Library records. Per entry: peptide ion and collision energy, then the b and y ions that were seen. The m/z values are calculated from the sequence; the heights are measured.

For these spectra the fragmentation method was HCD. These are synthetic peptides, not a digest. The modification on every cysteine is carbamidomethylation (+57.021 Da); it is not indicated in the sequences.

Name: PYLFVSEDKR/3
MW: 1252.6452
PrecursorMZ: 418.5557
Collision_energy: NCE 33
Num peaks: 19
152.111 33 y2(2+)
175.119 272 y1
209.624 57 y3(2+)
261.123 523 b2
303.214 978 y2
317.661 163 y5(2+)
367.196 97 y6(2+)
374.207 595 b3
418.241 240 y3
440.730 172 y7(2+)
497.272 93 y8(2+)
521.276 210 b4
547.283 202 y4
578.803 30 y9(2+)
620.344 39 b5
634.315 999 y5
733.384 503 y6
880.452 446 y7
993.536 36 y8

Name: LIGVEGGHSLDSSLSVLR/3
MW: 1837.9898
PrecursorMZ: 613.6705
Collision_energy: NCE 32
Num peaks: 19
175.119 65 y1
227.175 171 b2
284.197 90 b3
288.203 33 y2
387.271 13 y3
587.388 20 y5
607.330 106 y11(2+)
635.841 39 y12(2+)
674.420 22 y6
728.873 198 y14(2+)
761.452 103 y7
778.407 65 y15(2+)
806.918 999 y16(2+)
863.460 128 y17(2+)
876.479 175 y8
989.563 99 y9
1076.595 160 y10
1213.654 17 y11
1327.696 18 y13

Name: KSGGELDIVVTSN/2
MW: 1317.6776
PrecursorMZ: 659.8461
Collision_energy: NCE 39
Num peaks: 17
133.061 999 y1
216.134 51 b2
220.093 754 y2
321.140 230 y3
330.177 22 b4
344.169 42 b7(2+)
400.711 23 b8(2+)
420.209 40 y4
459.220 177 b5
519.277 17 y5
572.304 257 b6
687.331 900 b7
800.415 967 b8
899.483 712 b9
998.552 116 b10
1099.599 18 b11
1190.590 37 y12